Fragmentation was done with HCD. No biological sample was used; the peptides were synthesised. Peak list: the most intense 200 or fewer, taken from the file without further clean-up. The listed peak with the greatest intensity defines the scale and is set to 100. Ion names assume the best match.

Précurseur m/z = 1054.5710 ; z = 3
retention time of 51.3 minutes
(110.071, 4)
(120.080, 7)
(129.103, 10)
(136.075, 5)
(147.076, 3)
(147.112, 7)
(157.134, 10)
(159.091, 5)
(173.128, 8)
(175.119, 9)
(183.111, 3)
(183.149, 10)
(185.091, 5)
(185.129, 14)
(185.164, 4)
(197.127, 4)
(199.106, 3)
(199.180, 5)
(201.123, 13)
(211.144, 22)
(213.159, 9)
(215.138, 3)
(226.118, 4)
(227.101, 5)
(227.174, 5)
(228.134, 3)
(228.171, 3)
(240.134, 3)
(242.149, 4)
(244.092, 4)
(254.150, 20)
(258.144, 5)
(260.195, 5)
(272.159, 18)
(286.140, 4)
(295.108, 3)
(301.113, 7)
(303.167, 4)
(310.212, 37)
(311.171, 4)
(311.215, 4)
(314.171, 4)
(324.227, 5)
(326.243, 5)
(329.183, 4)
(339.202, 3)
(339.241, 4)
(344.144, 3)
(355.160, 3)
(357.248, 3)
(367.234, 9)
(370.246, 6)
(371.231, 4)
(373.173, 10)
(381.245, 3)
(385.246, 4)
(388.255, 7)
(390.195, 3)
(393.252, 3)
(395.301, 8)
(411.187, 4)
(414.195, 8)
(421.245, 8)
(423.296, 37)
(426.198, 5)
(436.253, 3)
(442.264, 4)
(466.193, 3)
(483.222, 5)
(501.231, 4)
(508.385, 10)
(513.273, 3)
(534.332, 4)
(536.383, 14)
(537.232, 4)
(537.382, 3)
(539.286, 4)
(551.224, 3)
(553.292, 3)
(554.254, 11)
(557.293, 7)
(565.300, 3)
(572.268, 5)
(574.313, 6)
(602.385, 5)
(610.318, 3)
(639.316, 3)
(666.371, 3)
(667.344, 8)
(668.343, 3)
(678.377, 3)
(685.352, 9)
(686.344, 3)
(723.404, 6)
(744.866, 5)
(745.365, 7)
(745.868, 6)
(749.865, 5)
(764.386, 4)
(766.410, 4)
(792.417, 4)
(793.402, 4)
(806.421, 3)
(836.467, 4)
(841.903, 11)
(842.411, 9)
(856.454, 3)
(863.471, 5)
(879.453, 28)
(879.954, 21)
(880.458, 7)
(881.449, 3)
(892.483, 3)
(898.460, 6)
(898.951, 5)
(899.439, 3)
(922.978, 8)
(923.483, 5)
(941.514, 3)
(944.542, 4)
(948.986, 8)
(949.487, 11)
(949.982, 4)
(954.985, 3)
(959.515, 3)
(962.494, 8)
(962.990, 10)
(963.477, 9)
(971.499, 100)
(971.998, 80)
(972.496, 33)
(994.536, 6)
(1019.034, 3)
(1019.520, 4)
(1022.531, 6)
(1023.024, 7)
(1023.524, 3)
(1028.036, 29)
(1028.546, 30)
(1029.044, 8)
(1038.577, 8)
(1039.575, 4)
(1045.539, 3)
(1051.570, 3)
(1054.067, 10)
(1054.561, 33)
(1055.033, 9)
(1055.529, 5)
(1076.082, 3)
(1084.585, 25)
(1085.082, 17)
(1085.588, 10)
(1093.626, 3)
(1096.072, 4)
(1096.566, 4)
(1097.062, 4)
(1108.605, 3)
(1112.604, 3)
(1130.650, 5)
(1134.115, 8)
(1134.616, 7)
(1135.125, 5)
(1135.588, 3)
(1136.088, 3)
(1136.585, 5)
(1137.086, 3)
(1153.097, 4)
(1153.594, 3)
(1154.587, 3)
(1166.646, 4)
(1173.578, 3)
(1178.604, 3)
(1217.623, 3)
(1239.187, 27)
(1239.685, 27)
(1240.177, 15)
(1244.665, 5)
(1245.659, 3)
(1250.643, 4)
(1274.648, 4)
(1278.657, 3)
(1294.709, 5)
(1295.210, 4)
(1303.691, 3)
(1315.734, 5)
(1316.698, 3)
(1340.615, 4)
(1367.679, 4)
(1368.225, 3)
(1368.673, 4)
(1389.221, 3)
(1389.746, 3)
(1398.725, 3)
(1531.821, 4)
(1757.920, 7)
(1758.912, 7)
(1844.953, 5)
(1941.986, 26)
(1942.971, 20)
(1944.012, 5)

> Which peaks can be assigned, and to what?
147.112 is y1 +K, 260.195 is y2 +I, 388.255 is y3 +Q, 602.385 is y5 +TI, 944.542 is y8 +ARD, 1130.650 is y10 +SV, 1315.734 is y12 +AN, 1531.821 is y14 +SE, 766.410 is y14^2+, 1757.920 is y16 +PE, 879.453 is y16^2+, 1844.953 is y17 +S, 922.978 is y17^2+, 1941.986 is y18 +P, 971.499 is y18^2+, 1028.036 is y19^2+ +L, 1084.585 is y20^2+ +L, 1134.115 is y21^2+ +V, 1239.187 is y23^2+ +PL, 1389.221 is y26^2+ +GDQ, 185.129 is b2 +AL, 272.159 is b3 +S, 385.246 is b4 +L, 442.264 is b5 +G, 557.293 is b6 +D, 685.352 is b7 +Q, 129.103 is y1-H2O, 370.246 is y3-H2O, 371.231 is y3-NH3, 962.494 is y18-H2O^2+, 962.990 is y18-NH3^2+, 1019.034 is y19-H2O^2+, 1019.520 is y19-NH3^2+, 1076.082 is y20-NH3^2+, 1294.709 is y24-NH3^2+, 254.150 is b3-H2O, 367.234 is b4-H2O, 539.286 is b6-H2O, 667.344 is b7-H2O, 764.386 is b8-H2O, 157.134 is a2, 357.248 is a4, 173.128 is int(LS-CO), 183.111 is int(LS-H2O), 183.149 is int(PL-CO), 185.091 is int(PS), 185.164 is int(LV-CO), 197.127 is int(TI-H2O), 199.106 is int(PE-CO), 199.180 is int(LL-CO), 201.123 is int(LS), 211.144 is int(PL), 213.159 is int(LV), 215.138 is int(TI), 226.118 is int(QP), 227.101 is int(PE), 227.174 is int(LL), 240.134 is int(SLG-H2O), 242.149 is int(IQ), 244.092 is int(DQ), 258.144 is int(SLG), 286.140 is int(LGD), 301.113 is int(GDQ), 310.212 is int(PLV), 324.227 is int(LLP), 326.243 is int(LVL), 339.202 is int(QPL), 373.173 is int(SLGD), 411.187 is int(PSPE), 414.195 is int(LGDQ), 423.296 is int(PLVL), 536.383 is int(PLVLL), 311.215 is int(PLV) 13C, 537.382 is int(PLVLL) 13C, 668.343 is b7-H2O 13C, 879.954 is y16^2+ 13C, 880.458 is y16^2+ 13C2, 923.483 is y17^2+ 13C, 971.998 is y18^2+ 13C, 972.496 is y18^2+ 13C2, 1028.546 is y19^2+ 13C, 1029.044 is y19^2+ 13C2, 1085.082 is y20^2+ 13C, 1085.588 is y20^2+ 13C2, 1134.616 is y21^2+ 13C, 1135.125 is y21^2+ 13C2, 1239.685 is y23^2+ 13C, 1240.177 is y23^2+ 13C2, 1295.210 is y24-NH3^2+ 13C, 1758.912 is y16 13C

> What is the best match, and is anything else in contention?
ALSLGDQPLVLLPSPESEANSVARDTIQIK
ID confidence: 0.99

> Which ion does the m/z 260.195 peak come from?
Peak at m/z 260.195, assigned y2: the last 2 residues (IK), charge 1+.